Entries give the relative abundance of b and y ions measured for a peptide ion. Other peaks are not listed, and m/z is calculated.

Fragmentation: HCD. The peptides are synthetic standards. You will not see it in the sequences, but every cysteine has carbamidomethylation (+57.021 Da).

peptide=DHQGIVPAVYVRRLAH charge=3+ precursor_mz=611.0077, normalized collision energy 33
[
156.077|48.1 y1
227.114|2.9 y2
253.093|100.0 b2
340.198|0.8 y3
381.152|19.2 b3
438.173|4.0 b4
496.299|1.0 y4
551.257|3.0 b5
590.311|1.5 b11 2+
591.349|15.0 y10 2+
640.883|13.9 y11 2+
650.326|1.9 b6
697.425|7.3 y12 2+
725.936|77.7 y13 2+
789.965|68.6 y14 2+
1181.690|1.5 y10
]

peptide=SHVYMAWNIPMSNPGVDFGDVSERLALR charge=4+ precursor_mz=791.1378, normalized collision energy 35
[
175.119|36.3 y1
225.098|30.2 b2
288.203|3.8 y2
324.167|32.2 b3
438.197|5.0 b7 2+
472.288|19.8 y8 2+
487.230|22.6 b4
495.219|3.6 b8 2+
544.290|5.1 y15 3+
551.761|2.6 b9 2+
618.270|21.7 b5
628.425|5.1 y5
631.846|56.2 y11 2+
687.346|5.4 y19 3+
689.308|50.4 b6
738.894|3.4 y13 2+
767.405|16.8 y14 2+
815.931|66.2 y15 2+
872.952|11.0 y16 2+
875.387|16.6 b7
916.469|26.8 y17 2+
943.568|13.3 y8
981.989|14.1 y18 2+
989.430|32.0 b8
1030.515|100.0 y19 2+
1087.057|4.8 y20 2+
1102.514|9.6 b9
1262.685|9.6 y11
]

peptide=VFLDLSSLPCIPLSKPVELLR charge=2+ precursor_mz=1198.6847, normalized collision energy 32
[
175.119|5.0 y1
247.144|12.7 b2
360.228|3.5 b3
401.287|4.1 y3
475.255|14.7 b4
530.330|1.6 y4
576.361|1.4 y10 2+
588.339|9.5 b5
632.903|0.6 y11 2+
675.371|3.1 b6
726.451|21.3 y6
761.445|15.2 y13 2+
762.403|8.8 b7
817.987|2.9 y14 2+
854.546|4.9 y7
861.503|1.2 y15 2+
875.487|4.8 b8
905.019|2.7 y16 2+
941.578|6.3 y8
961.561|2.3 y17 2+
1019.074|0.9 y18 2+
1054.662|1.0 y9
1075.616|0.8 y19 2+
1151.715|59.7 y10
1245.655|1.1 b11
1264.799|5.2 y11
1424.829|3.1 y12
1521.882|100.0 y13
1634.966|6.0 y14
1721.998|5.1 y15
1809.030|5.5 y16
1922.114|1.1 y17
]

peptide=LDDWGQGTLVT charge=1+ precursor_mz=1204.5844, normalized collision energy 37
[
219.134|4.0 y2
229.118|23.1 b2
344.145|100.0 b3
530.225|19.2 b4
587.246|27.1 b5
715.305|8.5 b6
772.326|4.1 b7
873.374|3.1 b8
]

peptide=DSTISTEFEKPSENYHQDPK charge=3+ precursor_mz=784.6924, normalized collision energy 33
[
147.113|10.7 y1
203.066|7.8 b2
244.166|100.0 y2
304.114|15.3 b3
359.193|3.6 y3
417.198|2.5 b4
487.251|3.8 y4
504.230|2.1 b5
607.775|3.0 y10 2+
624.310|6.8 y5
671.823|7.3 y11 2+
736.344|2.5 y12 2+
787.373|4.1 y6
809.878|4.3 y13 2+
874.400|2.9 y14 2+
901.416|3.0 y7
924.924|4.1 y15 2+
968.440|26.2 y16 2+
1024.982|6.0 y17 2+
1054.956|5.8 b18 2+
1075.505|4.3 y18 2+
1117.491|3.6 y9
1214.544|32.7 y10
1342.639|2.8 y11
]

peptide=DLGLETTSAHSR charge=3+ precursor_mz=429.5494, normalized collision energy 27
[
175.119|4.5 y1
200.109|1.9 y3 2+
229.118|40.1 b2
235.627|0.7 y4 2+
262.151|12.5 y2
279.143|4.1 y5 2+
286.140|23.8 b3
329.667|9.4 y6 2+
380.191|31.6 y7 2+
399.210|20.8 y3
444.712|46.7 y8 2+
470.247|20.7 y4
501.254|15.7 y9 2+
529.765|100.0 y10 2+
557.279|45.6 y5
658.327|46.0 y6
759.374|56.4 y7
888.417|35.0 y8
888.431|35.0 b9
]

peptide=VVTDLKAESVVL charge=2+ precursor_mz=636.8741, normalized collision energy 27
[
132.102|17.5 y1
199.144|34.8 b2
231.170|54.3 y2
300.192|3.5 b3
415.219|4.7 b4
417.271|0.9 y4
472.258|8.9 b9 2+
521.793|8.5 b10 2+
528.303|10.7 b5
571.327|3.4 b11 2+
656.398|3.8 b6
727.435|5.1 b7
745.445|3.1 y7
856.477|11.8 b8
858.529|3.3 y8
943.509|51.5 b9
973.556|4.9 y9
1042.578|100.0 b10
1074.604|32.8 y10
1141.646|14.2 b11
1173.672|1.4 y11
]

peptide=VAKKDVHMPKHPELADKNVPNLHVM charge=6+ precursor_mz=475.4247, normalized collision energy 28
[
150.058|60.0 y1
171.113|48.0 b2
249.127|18.1 y2
271.668|11.1 b5 2+
355.686|64.7 y6 2+
386.186|52.0 y3
389.732|45.2 b7 2+
405.221|20.4 y7 2+
424.573|44.0 b11 3+
455.252|42.9 b8 2+
462.242|40.8 y8 2+
499.270|67.8 y4
499.938|66.5 b13 3+
503.779|36.6 b9 2+
526.277|35.6 y14 3+
537.633|27.2 b14 3+
542.330|54.8 b5
561.312|100.0 b15 3+
567.826|29.8 b10 2+
599.654|50.0 b16 3+
613.313|42.5 y5
636.356|27.8 b11 2+
642.352|83.0 b17 3+
710.365|81.1 y6
749.403|18.3 b13 2+
841.464|22.8 b15 2+
898.977|24.8 b16 2+
]

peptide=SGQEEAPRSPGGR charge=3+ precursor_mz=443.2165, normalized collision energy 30
[
145.061|18.6 b2
175.119|2.2 y1
193.611|0.3 y4 2+
237.127|0.3 y5 2+
273.119|5.4 b3
289.162|0.5 y3
315.178|1.8 y6 2+
363.704|29.4 y7 2+
386.215|3.3 y4
399.222|36.9 y8 2+
402.162|1.5 b4
463.744|50.2 y9 2+
473.247|3.4 y5
528.265|100.0 y10 2+
592.294|37.5 y11 2+
620.805|34.9 y12 2+
]

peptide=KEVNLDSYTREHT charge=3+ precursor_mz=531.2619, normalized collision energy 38
[
120.066|64.4 y1
236.132|2.8 b4 2+
257.124|46.2 y2
258.145|29.0 b2
271.638|1.7 y4 2+
350.187|1.6 b6 2+
357.213|35.8 b3
386.167|11.8 y3
403.693|10.5 y6 2+
447.209|43.8 y7 2+
471.256|35.1 b4
504.723|18.0 y8 2+
542.268|44.0 y4
561.265|15.0 y9 2+
584.340|24.5 b5
603.809|10.6 b10 2+
618.286|18.2 y10 2+
643.316|87.8 y5
667.820|12.1 y11 2+
668.331|18.4 b11 2+
699.367|21.5 b6
732.342|6.5 y12 2+
736.860|3.2 b12 2+
786.399|7.2 b7
806.379|41.2 y6
893.411|100.0 y7
949.463|5.0 b8
1008.438|90.3 y8
1050.510|9.3 b9
1121.522|27.4 y9
1235.565|13.2 y10
]

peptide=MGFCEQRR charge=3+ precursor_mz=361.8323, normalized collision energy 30
[
175.119|21.9 y1
189.069|2.4 b2
230.143|10.6 y3 2+
294.664|1.7 y4 2+
374.680|14.6 y5 2+
448.214|13.6 y6 2+
459.279|1.5 y3
476.725|100.0 y7 2+
588.321|0.5 y4
748.352|1.4 y5
]

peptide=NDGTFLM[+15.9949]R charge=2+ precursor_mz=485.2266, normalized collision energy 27
[
175.119|13.8 y1
230.077|67.0 b2
287.099|11.8 b3
291.657|5.0 y4 2+
322.154|16.5 y2
342.181|2.4 y5 2+
370.692|1.4 y6 2+
388.146|11.6 b4
428.205|1.4 y7 2+
435.238|41.3 y3
582.307|67.2 y4
683.354|31.1 y5
740.376|100.0 y6
855.403|20.5 y7
]

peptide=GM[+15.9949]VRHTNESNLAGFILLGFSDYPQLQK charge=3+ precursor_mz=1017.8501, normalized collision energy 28
[
147.113|13.7 y1
275.171|8.0 y2
388.255|7.6 y3
571.754|43.0 b10 2+
613.367|67.1 y5
628.296|45.7 b11 2+
663.815|42.0 b12 2+
692.325|87.0 b13 2+
765.860|100.0 b14 2+
776.430|23.9 y6
822.402|75.7 b15 2+
863.464|9.7 y15 2+
878.944|55.6 b16 2+
891.457|15.2 y7
935.486|24.2 b17 2+
963.996|12.5 b18 2+
978.489|28.5 y8
1125.557|24.9 y9
1142.501|12.3 b10
1182.579|78.3 y10
1220.092|10.3 b22 2+
1295.663|39.4 y11
1296.658|13.9 y23 2+
1326.622|15.5 b12
1332.647|13.6 b24 2+
1408.747|19.3 y12
1521.831|10.9 y13
1530.712|8.5 b14
]

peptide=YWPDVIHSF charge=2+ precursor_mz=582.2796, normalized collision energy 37
[
166.086|46.7 y1
253.118|16.7 y2
350.150|19.5 b2
390.177|100.0 y3
503.261|13.2 y4
602.330|8.8 y5
717.357|10.3 y6
814.409|47.3 y7
]